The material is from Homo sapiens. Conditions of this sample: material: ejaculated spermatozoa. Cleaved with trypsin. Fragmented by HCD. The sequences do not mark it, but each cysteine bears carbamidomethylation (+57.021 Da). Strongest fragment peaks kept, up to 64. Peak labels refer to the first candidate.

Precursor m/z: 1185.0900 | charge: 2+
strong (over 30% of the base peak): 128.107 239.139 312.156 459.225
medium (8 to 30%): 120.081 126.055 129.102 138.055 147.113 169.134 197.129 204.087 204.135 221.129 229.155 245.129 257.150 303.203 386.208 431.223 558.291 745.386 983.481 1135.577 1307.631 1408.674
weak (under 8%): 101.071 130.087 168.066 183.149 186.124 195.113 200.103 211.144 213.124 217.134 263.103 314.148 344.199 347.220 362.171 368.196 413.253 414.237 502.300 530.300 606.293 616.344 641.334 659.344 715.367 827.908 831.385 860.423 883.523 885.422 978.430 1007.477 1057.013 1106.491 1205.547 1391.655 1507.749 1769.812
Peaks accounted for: imm. Q 101.071, imm. F 120.081, a1 128.107, y1-H2O 129.102, y1-NH3 130.087, y1 147.113, PV-CO internal 169.134, y2-H2O 186.124, PV internal 197.129, AQ internal 200.103, y2 204.135, FP-CO internal 217.134, a2 229.155, b2-H2O 239.139, FP internal 245.129, b2 257.150, DF internal 263.103, y3 303.203, PVD internal 312.156, NAQ internal 314.148, FPV internal 344.199, VDF internal 362.171, b3-H2O 386.208, y4-H2O 413.253, y4-NH3 414.237, FPVD internal 459.225, y5 502.300, PVDFV internal 558.291, y6 616.344, PVDFVT internal 659.344, b6 715.367, y7 745.386, y15(2+) 827.908, y16(2+) 885.422, y18(2+) 983.481, y9 1007.477, y19(2+) 1057.013, y10 1135.577, y12 1307.631, y13-NH3 1391.655, y13 1408.674, y14 1507.749
Sequence: (ac)-ITFPVDFVTGDKFDENAQVGK
ID confidence: 99%
Other contenders: none
Chemical formula: C108H161N25O35
Calculated monoisotopic mass: 2368.1587 Da
Explained intensity: 79%
Residues whose order the peaks leave open: I1-T2, P4-V5, G10-D11, F13-D14, A17-Q18